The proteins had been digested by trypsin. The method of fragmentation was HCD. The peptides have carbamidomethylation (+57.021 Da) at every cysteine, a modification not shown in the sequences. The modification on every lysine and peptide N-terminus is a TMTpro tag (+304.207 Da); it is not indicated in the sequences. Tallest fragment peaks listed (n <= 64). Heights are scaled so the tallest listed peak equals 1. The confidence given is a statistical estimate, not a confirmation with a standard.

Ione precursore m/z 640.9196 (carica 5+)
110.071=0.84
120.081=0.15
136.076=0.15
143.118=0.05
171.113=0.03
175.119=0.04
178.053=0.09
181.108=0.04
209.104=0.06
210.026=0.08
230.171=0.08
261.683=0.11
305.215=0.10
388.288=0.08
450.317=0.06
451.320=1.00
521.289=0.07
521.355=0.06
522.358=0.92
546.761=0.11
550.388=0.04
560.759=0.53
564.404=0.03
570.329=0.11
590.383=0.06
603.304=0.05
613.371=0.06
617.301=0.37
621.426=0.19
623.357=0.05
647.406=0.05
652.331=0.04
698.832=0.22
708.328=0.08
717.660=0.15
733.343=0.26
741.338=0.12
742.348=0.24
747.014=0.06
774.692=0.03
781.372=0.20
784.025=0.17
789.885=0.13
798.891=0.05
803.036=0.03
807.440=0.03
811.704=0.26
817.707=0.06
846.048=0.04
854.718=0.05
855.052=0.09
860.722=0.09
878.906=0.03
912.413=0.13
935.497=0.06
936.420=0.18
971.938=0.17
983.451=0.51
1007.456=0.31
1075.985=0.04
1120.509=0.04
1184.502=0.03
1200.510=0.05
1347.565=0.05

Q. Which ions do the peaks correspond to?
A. 451.320 y1 | 522.358 y2 | 110.071 imm. H | 560.759 b7(2+) | 983.451 b6 | 617.301 b8(2+) | 1007.456 b15(2+) | 733.343 b10-18(2+) | 742.348 b10(2+) | 698.832 b9(2+) | 781.372 b4 | 621.426 y3 | 936.420 b13(2+) | 784.025 b18(3+) | 971.938 b14(2+) | 136.076 imm. Y | 717.660 b16(3+) | 789.885 b11-18(2+) | 912.413 b5 | 741.338 b17(3+) | 261.683 y2(2+) | 305.215 cleaved tag | 860.722 b20(3+) | 521.289 b2 | 817.707 b19(3+) | 209.104 AH internal | 143.118 VA-28 internal | 798.891 b11(2+) | 652.331 b3 | 181.108 AH-28 internal | 1120.509 b7 | 1075.985 b16(2+) | 171.113 VA internal | 878.906 b12(2+)

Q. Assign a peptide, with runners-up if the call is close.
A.
- SEMEMAHLYSLCDAAHAQTEVAK	confident, 99%

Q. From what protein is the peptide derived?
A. Mitochondrial import receptor subunit TOM70 (Tomm70, Q9CZW5, Mus musculus), residues 580 to 602 (not unique: other genes encoding it, 1).

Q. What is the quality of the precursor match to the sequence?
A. The expected m/z is 640.9192, making the error +0.6 ppm.

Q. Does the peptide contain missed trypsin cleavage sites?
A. No site was missed.

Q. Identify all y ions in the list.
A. y1, y2 and y3.